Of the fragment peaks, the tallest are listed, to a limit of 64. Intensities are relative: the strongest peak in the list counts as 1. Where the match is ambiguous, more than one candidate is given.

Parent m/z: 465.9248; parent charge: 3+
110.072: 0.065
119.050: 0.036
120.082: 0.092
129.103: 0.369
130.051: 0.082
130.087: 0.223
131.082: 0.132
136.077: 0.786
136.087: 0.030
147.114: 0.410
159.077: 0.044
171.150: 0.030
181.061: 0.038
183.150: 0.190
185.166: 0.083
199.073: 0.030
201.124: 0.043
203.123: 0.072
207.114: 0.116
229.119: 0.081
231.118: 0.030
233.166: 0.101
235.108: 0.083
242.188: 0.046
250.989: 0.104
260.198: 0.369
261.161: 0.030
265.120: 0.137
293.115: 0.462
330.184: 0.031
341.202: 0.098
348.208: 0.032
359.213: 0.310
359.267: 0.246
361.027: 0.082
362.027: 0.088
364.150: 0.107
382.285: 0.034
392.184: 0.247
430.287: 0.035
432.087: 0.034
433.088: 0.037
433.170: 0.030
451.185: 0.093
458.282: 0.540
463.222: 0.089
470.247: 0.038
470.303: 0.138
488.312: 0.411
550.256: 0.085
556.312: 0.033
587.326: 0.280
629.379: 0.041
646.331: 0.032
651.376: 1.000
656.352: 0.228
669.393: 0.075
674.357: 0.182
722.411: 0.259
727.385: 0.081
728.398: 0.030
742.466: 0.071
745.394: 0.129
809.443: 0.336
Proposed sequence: KMVVESAYEVIK, probability 99%
Formula: C63H106N14O19S
From protein: L-lactate dehydrogenase B chain (LDHB, P07195)
Residues: 233-244
Taxon: Homo sapiens
Precursor neutral mass: 1394.753 Da
Stretches of unproven order: K1-V3
Assigned peaks: 651.376 y5; 136.077 imm Y; 458.282 b4; 293.115 internal YE; 488.312 y4; 147.114 y1; 129.103 y1-H2O; 260.198 y2; 809.443 y7; 359.213 b3; 587.326 b5; 722.411 y6; 392.184 internal YEV; 359.267 y3; 656.352 b6-H2O; 130.087 y1-NH3; 674.357 b6; 470.303 y4-H2O; 265.120 internal YE-CO; 131.082 internal SA-CO; 745.394 b7; 207.114 internal AY-CO; 364.150 internal AYE; 341.202 b3-H2O; 451.185 internal ESAY; 463.222 internal AYEV; 235.108 internal AY; 727.385 b7-H2O; 229.119 internal VE; 203.123 internal MV-CO; 242.188 y2-H2O; 159.077 internal SA; 201.124 internal VE-CO; 430.287 a4; 330.184 internal MVV; 231.118 internal MV

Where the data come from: The sample analysed here came from Homo sapiens. The peptide ions were fragmented by HCD.